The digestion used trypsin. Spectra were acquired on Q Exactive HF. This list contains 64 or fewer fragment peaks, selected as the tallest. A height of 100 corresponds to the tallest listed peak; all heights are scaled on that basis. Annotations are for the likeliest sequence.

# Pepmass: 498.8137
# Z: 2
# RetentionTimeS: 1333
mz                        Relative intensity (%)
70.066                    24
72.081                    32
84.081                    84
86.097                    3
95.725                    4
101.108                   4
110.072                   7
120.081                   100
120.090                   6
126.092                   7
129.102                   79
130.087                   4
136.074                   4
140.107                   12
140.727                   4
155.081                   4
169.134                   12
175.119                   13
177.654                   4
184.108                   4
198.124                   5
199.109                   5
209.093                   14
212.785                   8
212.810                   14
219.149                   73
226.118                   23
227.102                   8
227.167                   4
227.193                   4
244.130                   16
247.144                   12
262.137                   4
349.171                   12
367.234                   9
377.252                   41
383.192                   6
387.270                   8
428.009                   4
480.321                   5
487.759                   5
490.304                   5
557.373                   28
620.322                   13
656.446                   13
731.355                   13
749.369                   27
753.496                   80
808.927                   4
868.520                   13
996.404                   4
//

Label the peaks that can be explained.
175.119 is y(1); 387.270 is y(3); 557.373 is y(4); 656.446 is y(5); 753.496 is y(6); 377.252 is y(6)++; 868.520 is y(7); 244.130 is b(2); 226.118 is b(2)-H2O; 227.102 is b(2)-NH3; 101.108 is a(1); 490.304 is precursor-NH3++; 367.234 is int(PVK(ac)); 480.321 is int(PVK(ac)I); 70.066 is immonium P; 72.081 is immonium V; 84.081 is immonium K-NH3; 86.097 is immonium L/I; 126.092 is immonium K(ac)-NH3

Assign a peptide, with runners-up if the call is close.
  KDPVK(ac)IVR (prob. 0.99)

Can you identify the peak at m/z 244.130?
m/z 244.130 is assigned as b(2), that is, the first 2 residues (KD), charge 1+.